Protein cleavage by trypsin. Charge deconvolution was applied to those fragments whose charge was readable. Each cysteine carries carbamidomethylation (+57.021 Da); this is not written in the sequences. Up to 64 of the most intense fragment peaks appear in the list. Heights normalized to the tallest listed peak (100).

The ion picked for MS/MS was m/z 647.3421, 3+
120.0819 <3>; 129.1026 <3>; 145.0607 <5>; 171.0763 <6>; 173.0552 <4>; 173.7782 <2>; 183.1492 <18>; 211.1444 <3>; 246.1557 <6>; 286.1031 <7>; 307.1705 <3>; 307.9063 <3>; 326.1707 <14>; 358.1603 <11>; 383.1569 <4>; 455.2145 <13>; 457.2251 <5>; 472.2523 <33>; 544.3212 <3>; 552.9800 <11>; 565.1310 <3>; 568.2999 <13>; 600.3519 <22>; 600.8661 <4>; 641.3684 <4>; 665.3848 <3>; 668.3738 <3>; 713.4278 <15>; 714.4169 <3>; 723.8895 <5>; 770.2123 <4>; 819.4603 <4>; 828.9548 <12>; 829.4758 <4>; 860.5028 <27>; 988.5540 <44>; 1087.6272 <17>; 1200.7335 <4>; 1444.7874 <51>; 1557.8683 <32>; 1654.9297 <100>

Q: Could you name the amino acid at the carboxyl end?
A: Arginine, R.

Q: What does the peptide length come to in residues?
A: It has 17 residues.

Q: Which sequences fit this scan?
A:
1. (+42.01)-AGDPLDELVQFLKPEAR | high, 99%

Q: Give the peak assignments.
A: 246.1557 (y2); 472.2523 (y4); 600.3519 (y5); 713.4278 (y6); 860.5028 (y7); 988.5540 (y8); 1087.6272 (y9); 544.3212 (y9++); 1200.7335 (y10); 600.8661 (y10++); 665.3848 (y11++); 1444.7874 (y12); 1557.8683 (y13); 1654.9297 (y14); 171.0763 (b2); 286.1031 (b3); 383.1569 (b4); 819.4603 (y14-NH3++); 145.0607 (int. GD-CO); 173.0552 (int. GD); 183.1492 (int. PL-CO); 211.1444 (int. PL); 326.1707 (int. DPL); 358.1603 (int. LDE); 455.2145 (int. PLDE); 568.2999 (int. PLDEL); 120.0819 (imm(F))

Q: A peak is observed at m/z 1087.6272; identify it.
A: It is y9 at m/z 1087.6272: the last 9 residues (VQFLKPEAR), charge 1+.

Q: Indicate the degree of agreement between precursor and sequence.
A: The error is -0.3 ppm relative to the theoretical m/z of 647.3423.

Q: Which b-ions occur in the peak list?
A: b2, b3 and b4.